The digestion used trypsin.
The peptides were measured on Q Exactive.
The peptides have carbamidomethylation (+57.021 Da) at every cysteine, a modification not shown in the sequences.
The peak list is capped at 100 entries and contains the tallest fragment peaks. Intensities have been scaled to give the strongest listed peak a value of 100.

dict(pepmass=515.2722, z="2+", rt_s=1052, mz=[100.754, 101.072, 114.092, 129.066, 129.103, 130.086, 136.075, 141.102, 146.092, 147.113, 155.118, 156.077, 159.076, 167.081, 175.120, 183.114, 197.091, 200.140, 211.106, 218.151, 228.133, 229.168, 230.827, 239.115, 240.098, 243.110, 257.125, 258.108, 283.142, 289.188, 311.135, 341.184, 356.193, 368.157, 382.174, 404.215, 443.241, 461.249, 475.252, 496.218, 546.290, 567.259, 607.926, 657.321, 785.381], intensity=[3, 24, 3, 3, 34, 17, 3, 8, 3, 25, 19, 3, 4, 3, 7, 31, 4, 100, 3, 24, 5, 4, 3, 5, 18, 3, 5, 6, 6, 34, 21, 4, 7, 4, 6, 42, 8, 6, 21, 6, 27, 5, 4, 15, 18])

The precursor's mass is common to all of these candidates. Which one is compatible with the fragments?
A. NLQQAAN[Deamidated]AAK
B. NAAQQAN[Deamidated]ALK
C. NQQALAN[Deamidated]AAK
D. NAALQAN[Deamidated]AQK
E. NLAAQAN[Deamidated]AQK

Best fit: A

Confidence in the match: almost certain
Peak labels: 147.113 (y1), 218.151 (y2), 289.188 (y3), 404.215 (y4), 475.252 (y5), 546.290 (y6), 228.133 (b2), 356.193 (b3), 129.103 (y1-H2O), 130.086 (y1-NH3), 657.321 (y7-NH3), 785.381 (y8-NH3), 211.106 (b2-NH3), 200.140 (a2), 257.125 (internal-QQ), 258.108 (internal-AAN[Deamidated]), 101.072 (Q immonium)